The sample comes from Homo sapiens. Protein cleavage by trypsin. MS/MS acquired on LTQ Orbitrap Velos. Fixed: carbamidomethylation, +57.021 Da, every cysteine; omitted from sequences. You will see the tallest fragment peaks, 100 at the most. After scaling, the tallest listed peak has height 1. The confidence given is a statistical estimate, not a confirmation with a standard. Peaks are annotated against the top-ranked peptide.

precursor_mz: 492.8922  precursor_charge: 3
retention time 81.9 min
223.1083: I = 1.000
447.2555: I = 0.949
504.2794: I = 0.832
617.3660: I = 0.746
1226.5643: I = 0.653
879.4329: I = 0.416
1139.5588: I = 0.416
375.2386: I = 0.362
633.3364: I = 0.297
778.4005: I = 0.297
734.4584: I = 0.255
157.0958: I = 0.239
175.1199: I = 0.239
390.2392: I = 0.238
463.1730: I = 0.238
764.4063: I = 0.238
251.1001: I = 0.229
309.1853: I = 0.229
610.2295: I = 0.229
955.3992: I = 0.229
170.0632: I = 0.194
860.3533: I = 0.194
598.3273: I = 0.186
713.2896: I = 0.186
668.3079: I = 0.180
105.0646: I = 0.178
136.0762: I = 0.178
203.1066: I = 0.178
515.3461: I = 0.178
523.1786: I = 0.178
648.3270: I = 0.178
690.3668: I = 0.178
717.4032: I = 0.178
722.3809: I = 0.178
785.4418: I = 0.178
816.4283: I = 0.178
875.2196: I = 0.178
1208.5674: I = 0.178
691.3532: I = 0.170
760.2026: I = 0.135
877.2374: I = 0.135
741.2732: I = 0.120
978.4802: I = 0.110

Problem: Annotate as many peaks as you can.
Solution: {"223.1083": "a2", "504.2794": "y4", "617.3660": "y5", "1226.5643": "y10", "879.4329": "y7", "1139.5588": "y9", "375.2386": "y3", "175.1199": "y1", "764.4063": "y6", "251.1001": "b2", "309.1853": "y5^2", "955.3992": "b8-H2O", "713.2896": "b6", "136.0762": "imm. Y", "1208.5674": "y10-H2O"}

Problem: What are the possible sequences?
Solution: SYSPYDM(ox)LESIR - 99%

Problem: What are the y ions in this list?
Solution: y1, y3, y4, y5, y6, y7, y9 and y10.

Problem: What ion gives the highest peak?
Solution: The ion a2 gives the peak at m/z 223.1083; it corresponds to the first 2 residues (SY), charge 1+, minus CO.

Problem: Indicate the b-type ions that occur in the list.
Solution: b2 and b6.

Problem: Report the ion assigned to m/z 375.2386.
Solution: m/z 375.2386 is assigned as y3, that is, the last 3 residues (SIR), charge 1+.